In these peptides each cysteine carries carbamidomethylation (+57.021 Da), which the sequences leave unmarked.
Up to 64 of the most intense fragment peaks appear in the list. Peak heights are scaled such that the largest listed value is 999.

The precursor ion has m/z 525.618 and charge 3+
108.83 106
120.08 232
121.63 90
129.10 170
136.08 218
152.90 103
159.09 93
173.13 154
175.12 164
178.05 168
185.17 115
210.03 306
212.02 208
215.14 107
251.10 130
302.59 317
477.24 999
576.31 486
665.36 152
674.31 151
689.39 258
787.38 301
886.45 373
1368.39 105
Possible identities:
* KSEVDDIVLVGGSTR [high]
Mods: none
Explained intensity: 50%
Bond coverage: 6 of 14
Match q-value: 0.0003
Organism: Aspergillus brasiliensis
Neutral mass: 1573.832 Da
Order not shown by the fragments: K1-D6, G11-T14
Peak labels: y1 at 175.12, y5 at 477.24, y6 at 576.31, y7 at 689.39, b6 at 674.31, b7 at 787.38, b8 at 886.45

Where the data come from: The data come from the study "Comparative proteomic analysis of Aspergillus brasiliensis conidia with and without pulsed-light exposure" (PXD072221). organism=Aspergillus brasiliensis CBS 101740. Sample conditions: strain: CBS 101740; material: conidia; treatment: untreated control; dose: 0 J/cm2. The digest was prepared with trypsin. Mass spectrometer: Q Exactive HF.